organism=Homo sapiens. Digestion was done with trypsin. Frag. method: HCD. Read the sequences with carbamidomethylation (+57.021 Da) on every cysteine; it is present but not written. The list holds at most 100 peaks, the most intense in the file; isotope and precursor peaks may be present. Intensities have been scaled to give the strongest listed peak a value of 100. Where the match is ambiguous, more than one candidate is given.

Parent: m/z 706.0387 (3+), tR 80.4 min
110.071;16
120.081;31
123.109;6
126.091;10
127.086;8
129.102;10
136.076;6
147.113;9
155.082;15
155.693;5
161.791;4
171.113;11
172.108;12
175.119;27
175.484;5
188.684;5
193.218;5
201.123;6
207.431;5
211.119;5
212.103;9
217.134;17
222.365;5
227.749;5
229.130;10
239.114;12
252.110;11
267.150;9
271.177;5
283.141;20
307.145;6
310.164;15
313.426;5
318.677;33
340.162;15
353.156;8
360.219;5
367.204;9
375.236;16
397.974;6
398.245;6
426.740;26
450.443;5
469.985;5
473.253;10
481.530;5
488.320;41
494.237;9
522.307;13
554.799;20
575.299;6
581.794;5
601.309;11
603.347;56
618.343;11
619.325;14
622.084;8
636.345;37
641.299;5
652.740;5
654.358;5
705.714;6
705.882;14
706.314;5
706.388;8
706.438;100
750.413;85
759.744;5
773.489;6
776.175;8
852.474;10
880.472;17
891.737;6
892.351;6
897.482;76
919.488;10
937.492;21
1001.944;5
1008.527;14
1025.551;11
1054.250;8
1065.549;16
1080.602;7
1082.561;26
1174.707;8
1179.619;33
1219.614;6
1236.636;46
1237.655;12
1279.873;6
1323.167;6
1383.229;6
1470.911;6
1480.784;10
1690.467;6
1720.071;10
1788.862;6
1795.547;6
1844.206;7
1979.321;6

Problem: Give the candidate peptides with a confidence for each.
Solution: [Acetyl]-KITHNPFGPGQFFDLSIR
Assignment confidence: confident

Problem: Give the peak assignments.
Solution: 110.071: imm H | 120.081: imm F | 127.086: int(GP-CO) | 155.082: int(GP) | 171.113: b(1) | 175.119: y(1) | 201.123: int(LS) | 211.119: int(TH-CO) | 212.103: int(NP) | 239.114: int(TH) | 252.110: int(HN) | 271.177: y(2)-NH3 | 283.141: int(PGQ) | 310.164: b(5)-NH3 2+ | 318.677: b(5) 2+ | 340.162: int(GPGQ) | 353.156: int(THN) | 367.204: b(6) 2+ | 375.236: y(3) | 488.320: y(4) | 522.307: b(4) | 581.794: y(10)-NH3 2+ | 601.309: b(11)-H2O 2+ | 603.347: y(5) | 618.343: b(5)-H2O | 619.325: b(5)-NH3 | 636.345: b(5) | 750.413: y(6) | 852.474: a(7) | 880.472: b(7) | 897.482: y(7) | 919.488: b(8)-H2O | 937.492: b(8) | 1008.527: y(8)-NH3 | 1025.551: y(8) | 1065.549: y(9)-NH3 | 1082.561: y(9) | 1179.619: y(10) | 1219.614: b(11) | 1236.636: y(11)

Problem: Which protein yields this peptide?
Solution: Galectin-4 (LGALS4, P56470), residues 262 to 279.

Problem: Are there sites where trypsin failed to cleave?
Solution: Yes, 1; the enzyme did not cut after K1.

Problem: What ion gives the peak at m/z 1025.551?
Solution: That peak, m/z 1025.551, is y(8): the last 8 residues (QFFDLSIR), charge 1+.

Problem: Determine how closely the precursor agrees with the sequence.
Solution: A theoretical m/z of 706.0373 puts the error at +1.9 ppm.